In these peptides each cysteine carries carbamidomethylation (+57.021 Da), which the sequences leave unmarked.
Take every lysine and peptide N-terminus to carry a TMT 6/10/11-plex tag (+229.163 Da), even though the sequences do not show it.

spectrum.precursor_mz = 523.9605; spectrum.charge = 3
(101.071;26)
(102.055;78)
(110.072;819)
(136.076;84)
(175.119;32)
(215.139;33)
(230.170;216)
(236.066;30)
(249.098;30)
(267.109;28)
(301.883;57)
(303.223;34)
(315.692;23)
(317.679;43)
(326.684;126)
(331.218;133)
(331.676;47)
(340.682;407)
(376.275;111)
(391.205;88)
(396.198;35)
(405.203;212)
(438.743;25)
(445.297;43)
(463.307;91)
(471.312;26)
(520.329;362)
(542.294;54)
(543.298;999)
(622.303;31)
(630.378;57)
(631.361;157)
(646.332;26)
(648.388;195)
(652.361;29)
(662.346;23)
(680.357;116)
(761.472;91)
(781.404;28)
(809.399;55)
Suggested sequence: TPDHEIQGSK [99%]
Share of listed intensity explained: 87%
Cleavages seen: 8 of 9
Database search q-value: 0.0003
Precursor neutral mass: 1568.860 Da
Order not fixed by the main ion series: P2-D3
Ion assignments:
(101.071;26) = immonium Q
(102.055;78) = immonium E
(110.072;819) = immonium H
(136.076;84) = ?
(175.119;32) = ?
(215.139;33) = ?
(230.170;216) = whole tag
(236.066;30) = ?
(249.098;30) = internal HE-18
(267.109;28) = internal HE
(301.883;57) = ?
(303.223;34) = a(1)
(315.692;23) = y(4)-18^2
(317.679;43) = ?
(326.684;126) = ?
(331.218;133) = b(1)
(331.676;47) = b(4)-18^2
(340.682;407) = b(4)^2
(376.275;111) = y(1)
(391.205;88) = ?
(396.198;35) = b(5)-18^2
(405.203;212) = b(5)^2
(438.743;25) = ?
(445.297;43) = y(2)-18
(463.307;91) = y(2)
(471.312;26) = ?
(520.329;362) = y(3)
(542.294;54) = ?
(543.298;999) = b(3)
(622.303;31) = ?
(630.378;57) = y(4)-18
(631.361;157) = y(4)-17
(646.332;26) = ?
(648.388;195) = y(4)
(652.361;29) = a(4)
(662.346;23) = b(4)-18
(680.357;116) = b(4)
(761.472;91) = y(5)
(781.404;28) = a(5)
(809.399;55) = b(5)

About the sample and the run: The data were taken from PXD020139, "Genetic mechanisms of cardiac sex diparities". The sample was sourced from Mus musculus. Hearts lysed with or without subcellular fractionation, reduced (TCEP), alkylated (CAM), methanol/chloroform precipitated, trypsin digested, TMT 10-plex labelled (adult) or label-free (e9.5), StageTip or high-pH reversed-phase fractionated into 10 fractions, LC-MS/MS on Q Exactive HF. Cleavage enzyme: trypsin. The fragmentation method was HCD, and the measurements were made on Q Exactive HF.